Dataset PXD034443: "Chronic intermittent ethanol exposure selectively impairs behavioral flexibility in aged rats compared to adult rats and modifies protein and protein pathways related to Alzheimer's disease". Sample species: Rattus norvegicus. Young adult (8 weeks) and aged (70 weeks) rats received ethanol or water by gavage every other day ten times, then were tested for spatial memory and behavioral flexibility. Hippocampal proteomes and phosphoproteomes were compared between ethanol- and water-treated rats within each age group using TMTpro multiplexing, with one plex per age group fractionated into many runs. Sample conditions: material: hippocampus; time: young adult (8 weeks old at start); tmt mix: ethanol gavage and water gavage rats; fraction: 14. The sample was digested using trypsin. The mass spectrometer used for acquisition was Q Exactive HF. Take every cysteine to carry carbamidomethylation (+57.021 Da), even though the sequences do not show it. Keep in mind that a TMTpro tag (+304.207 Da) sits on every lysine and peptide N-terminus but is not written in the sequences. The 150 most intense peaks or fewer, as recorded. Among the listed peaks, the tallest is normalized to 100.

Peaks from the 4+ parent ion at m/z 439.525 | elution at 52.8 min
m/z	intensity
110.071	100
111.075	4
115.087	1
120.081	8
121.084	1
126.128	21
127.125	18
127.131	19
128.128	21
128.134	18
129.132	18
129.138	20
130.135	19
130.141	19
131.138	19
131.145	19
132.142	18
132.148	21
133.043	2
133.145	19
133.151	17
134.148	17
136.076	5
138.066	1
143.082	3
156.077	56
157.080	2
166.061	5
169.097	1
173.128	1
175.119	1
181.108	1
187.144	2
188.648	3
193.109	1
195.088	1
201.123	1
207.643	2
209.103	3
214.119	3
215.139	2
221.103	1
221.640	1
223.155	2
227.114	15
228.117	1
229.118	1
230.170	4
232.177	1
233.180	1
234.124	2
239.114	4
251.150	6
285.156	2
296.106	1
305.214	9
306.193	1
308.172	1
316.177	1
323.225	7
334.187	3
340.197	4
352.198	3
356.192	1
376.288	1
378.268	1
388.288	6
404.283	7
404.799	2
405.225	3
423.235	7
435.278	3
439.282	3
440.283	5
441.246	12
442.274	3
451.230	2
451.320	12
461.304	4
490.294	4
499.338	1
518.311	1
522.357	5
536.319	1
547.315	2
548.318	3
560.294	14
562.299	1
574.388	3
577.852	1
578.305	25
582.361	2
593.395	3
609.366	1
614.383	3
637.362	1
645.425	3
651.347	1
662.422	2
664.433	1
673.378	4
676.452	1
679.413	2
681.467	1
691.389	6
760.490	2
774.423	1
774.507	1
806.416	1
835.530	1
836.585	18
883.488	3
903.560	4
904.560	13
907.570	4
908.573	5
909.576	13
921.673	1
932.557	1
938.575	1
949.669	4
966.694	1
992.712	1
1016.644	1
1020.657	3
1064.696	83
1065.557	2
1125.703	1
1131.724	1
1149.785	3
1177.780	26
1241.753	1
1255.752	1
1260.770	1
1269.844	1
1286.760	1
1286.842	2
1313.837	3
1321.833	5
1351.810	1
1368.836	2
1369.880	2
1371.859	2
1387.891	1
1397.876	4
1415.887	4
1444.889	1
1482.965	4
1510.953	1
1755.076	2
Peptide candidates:
  VKLDIHTLAH [almost certain]
Chemical formula: C68[13C]14H137N17[15N]4O20 | Calculated mass: 1754.0700 Da | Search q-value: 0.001 | Protein match: GTPase activating protein and VPS9 domains 1 (Gapvd1, A0A8I5Y674)
Explained peaks:
| m/z | ion |
|---|---|
| 110.07 | H immonium |
| 1064.70 | b4 |
| 156.08 | y1 |
| 1177.78 | b5 |
| 578.31 | y5 |
| 126.13 | tag reporter |
| 132.15 | tag reporter |
| 128.13 | tag reporter |
| 129.14 | tag reporter |
| 131.14 | tag reporter |
| 131.15 | tag reporter |
| 127.13 | tag reporter |
| 133.15 | tag reporter |
| 130.14 | tag reporter |
| 130.14 | tag reporter |
| 127.13 | tag reporter |
| 836.59 | b2 |
| 128.13 | tag reporter |
| 129.13 | tag reporter |
| 132.14 | tag reporter |
| 133.15 | tag reporter |
| 134.15 | tag reporter |
| 227.11 | y2 |
| 560.29 | y5-H2O |
| 441.25 | y4 |
| 305.21 | cleaved tag |
| 423.24 | y4-H2O |
| 404.28 | b1 |
| 691.39 | y6 |
| 251.15 | internal IH |
| 673.38 | y6-H2O |
| 340.20 | y3 |
| 239.11 | internal HT |
| 949.67 | b3 |
| 1397.88 | b7-H2O |
| 111.08 | H immonium+i |
| 1415.89 | b7 |
| 352.20 | internal IHT |
| 334.19 | internal IHT-H2O |
| 209.10 | y2-H2O |
| 1149.79 | a5 |
| 1755.08 | p |
| 223.16 | internal IH-CO |
| 187.14 | internal TL-CO |
| 157.08 | y1+i |
| 215.14 | internal TL |
| 376.29 | a1 |
| 1351.81 | y9 |
| 221.10 | internal HT-H2O |
| 1387.89 | a7 |
| 201.12 | internal LD-CO |
| 229.12 | internal LD |
| 921.67 | a3 |
| 806.42 | y7 |
| 228.12 | y2+i |
| 138.07 | y1-H2O |
| 1510.95 | b8-H2O |
| 774.51 | internal KLDI |